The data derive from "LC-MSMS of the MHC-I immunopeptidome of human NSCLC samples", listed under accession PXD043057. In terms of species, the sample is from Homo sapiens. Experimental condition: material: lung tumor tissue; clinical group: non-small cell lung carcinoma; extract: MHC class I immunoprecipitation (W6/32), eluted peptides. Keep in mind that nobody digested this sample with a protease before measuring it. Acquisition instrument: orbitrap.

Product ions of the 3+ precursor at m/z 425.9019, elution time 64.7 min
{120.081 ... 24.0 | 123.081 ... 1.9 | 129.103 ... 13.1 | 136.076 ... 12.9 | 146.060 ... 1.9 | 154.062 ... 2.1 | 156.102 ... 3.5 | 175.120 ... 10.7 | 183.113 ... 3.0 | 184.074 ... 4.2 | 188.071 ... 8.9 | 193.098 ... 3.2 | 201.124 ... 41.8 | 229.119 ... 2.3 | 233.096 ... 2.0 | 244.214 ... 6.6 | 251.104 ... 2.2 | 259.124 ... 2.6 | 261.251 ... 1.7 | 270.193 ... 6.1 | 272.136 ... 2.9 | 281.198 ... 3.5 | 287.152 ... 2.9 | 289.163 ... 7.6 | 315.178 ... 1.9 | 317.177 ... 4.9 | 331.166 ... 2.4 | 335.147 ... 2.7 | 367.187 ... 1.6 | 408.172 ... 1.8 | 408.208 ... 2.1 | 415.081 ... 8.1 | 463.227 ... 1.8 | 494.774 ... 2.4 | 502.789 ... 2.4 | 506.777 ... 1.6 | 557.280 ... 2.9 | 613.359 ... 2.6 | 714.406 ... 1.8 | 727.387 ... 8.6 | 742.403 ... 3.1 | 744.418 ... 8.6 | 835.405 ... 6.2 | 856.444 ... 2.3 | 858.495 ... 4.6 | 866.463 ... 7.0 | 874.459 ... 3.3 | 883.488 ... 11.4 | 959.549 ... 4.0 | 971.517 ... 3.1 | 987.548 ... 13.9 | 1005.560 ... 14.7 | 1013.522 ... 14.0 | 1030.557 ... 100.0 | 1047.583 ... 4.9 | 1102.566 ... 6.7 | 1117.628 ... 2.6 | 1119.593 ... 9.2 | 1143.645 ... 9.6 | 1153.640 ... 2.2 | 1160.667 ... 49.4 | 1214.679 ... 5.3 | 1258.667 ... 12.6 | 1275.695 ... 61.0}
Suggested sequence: DIFRGLRENR (prob. 0.99)
Theoretical neutral mass: 1274.6844 Da; Share of listed intensity explained: 64%; Bond coverage: 6 of 9
Fragment matches: y8-NH3 = 1030.557 | precursor = 1275.695 | y9 = 1160.667 | a2 = 201.124 | imm. F = 120.081 | b8 = 987.548 | y7-NH3 = 883.488 | y1 = 175.120 | y9-NH3 = 1143.645 | y6 = 744.418 | y6-NH3 = 727.387 | y2 = 289.163 | internal LR = 270.193 | y8 = 1047.583 | b7 = 858.495 | a8 = 959.549 | y2-NH3 = 272.136 | y4-NH3 = 557.280 | b2 = 229.119